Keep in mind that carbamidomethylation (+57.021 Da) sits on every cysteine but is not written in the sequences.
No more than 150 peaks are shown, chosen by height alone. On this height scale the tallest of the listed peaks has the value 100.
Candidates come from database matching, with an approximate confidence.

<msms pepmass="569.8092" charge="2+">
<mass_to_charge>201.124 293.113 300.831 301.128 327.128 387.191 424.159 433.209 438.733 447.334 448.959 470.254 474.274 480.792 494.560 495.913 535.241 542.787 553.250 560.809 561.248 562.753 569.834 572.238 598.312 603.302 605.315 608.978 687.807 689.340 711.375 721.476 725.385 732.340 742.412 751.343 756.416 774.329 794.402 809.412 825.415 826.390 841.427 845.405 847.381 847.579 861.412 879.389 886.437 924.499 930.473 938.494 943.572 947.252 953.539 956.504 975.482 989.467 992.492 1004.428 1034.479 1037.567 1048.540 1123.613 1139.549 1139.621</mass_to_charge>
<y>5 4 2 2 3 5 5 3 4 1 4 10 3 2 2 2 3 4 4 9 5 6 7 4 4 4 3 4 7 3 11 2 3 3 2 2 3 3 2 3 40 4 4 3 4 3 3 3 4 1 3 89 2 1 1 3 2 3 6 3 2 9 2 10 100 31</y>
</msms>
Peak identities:
* 711.375 = y5+
* 825.415 = y6+ +N
* 938.494 = y7+ +I
* 1037.567 = y8+ +V
* 201.124 = b2+ +TV
* 742.412 = b6+
* 992.492 = b8+ +SY
* 725.385 = b6-NH3+
* 975.482 = b8-NH3+
* 560.809 = parent-H2O++
Peptide: TVINNK[Lactyl]SYK
Confidence: 70%
Also possible: another sequence or form (30%)
Neutral mass: 1137.604 Da

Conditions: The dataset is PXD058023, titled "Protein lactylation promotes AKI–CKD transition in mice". Sample organism: Mus musculus. Conditions of this sample: material: kidney. The peptides result from digestion with trypsin. The peptides were measured on timsTOF Pro. The peak lists were processed by MaxQuant, which moves fragments of known charge to their 1+ m/z.